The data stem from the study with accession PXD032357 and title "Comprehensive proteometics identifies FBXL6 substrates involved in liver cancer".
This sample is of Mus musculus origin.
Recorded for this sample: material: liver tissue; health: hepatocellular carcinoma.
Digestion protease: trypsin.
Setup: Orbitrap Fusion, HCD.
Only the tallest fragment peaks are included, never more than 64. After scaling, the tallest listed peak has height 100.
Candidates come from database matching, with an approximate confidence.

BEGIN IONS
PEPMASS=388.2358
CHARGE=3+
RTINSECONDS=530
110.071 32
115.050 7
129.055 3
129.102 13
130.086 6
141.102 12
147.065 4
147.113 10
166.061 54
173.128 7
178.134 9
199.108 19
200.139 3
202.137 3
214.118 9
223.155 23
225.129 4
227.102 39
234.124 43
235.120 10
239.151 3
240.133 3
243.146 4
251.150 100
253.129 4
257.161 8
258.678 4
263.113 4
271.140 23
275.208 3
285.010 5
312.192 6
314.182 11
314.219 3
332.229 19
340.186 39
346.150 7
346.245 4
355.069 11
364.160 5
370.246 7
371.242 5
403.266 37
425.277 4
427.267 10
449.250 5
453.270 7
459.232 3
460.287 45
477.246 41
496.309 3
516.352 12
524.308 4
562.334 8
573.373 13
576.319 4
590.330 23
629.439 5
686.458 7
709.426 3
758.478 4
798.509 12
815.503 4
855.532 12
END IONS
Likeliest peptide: IHPELLAK(+114.04)K
Match confidence: near certain
Other contenders: none
Modifications: a diglycine remnant of ubiquitin on K8 | Calculated monoisotopic mass: 1161.6870 Da | Mass error: -1.2 ppm | Matched intensity: 48% | Backbone bonds with an ion: 6 of 8 | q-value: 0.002 | Order not shown by the fragments: I1-H2, A7-K8
Assigned peaks: 110.071 is H immonium; 129.102 is y(1)-H2O+; 130.086 is y(1)-NH3+; 147.113 is y(1)+; 223.155 is a(2)+; 251.150 is b(2)+; 340.186 is int(PEL); 346.150 is int(HPE-H2O); 364.160 is int(HPE); 371.242 is y(2)-H2O+; 427.267 is int(LAK(+114.04)); 449.250 is a(4)+; 453.270 is int(PELL); 459.232 is b(4)-H2O+; 460.287 is y(3)+; 477.246 is b(4)+; 524.308 is int(PELLA); 562.334 is a(5)+; 573.373 is y(4)+; 590.330 is b(5)+; 686.458 is y(5)+; 815.503 is y(6)+